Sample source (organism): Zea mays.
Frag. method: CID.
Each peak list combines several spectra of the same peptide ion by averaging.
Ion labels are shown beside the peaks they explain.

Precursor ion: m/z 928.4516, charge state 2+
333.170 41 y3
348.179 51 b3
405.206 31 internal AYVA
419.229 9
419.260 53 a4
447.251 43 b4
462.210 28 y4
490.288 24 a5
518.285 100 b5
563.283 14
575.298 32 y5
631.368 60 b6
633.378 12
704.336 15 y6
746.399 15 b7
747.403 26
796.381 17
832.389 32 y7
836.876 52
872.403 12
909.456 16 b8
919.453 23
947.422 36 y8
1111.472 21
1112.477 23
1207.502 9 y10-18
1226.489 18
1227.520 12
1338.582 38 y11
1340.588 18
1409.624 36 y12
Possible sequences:
1. LAYVALDYDQELEN[Deamidated]AK (confident)
Modified residues: deamidation on N14; Chemical formula: C83H126N18O30; Monoisotopic mass: 1854.8887 Da; Cleavages seen: 11 of 15